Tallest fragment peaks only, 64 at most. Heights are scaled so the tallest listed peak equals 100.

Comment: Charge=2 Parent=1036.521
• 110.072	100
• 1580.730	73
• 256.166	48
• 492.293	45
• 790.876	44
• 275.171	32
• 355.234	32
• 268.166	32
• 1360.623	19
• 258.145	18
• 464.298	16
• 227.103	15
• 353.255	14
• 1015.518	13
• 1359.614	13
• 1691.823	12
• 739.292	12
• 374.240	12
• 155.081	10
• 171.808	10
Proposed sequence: [+43.0058]-VLVHPPQDGEDEPELVQK (0.40) or something else (0.60)
Precursor neutral mass: 2071.027 Da
What each peak is: 110.072: imm H; 227.103: int(EP); 256.166: b_2; 258.145: y_2-NH3; 275.171: y_2; 355.234: b_3; 374.240: y_3; 464.298: a_4; 492.293: b_4; 790.876: y_14^2+; 1359.614: b_12; 1360.623: b_12 iso1; 1580.730: y_14

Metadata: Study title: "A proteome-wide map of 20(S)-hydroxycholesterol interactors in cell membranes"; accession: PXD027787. The biological source of the sample is Mus musculus. Sample conditions: strain: NIH3T3; material: cell lysate; extract: biotinylated 20(S)-hydroxycholesterol probe pulldown. Digestion enzyme: trypsin. Spectra were acquired by HCD fragmentation.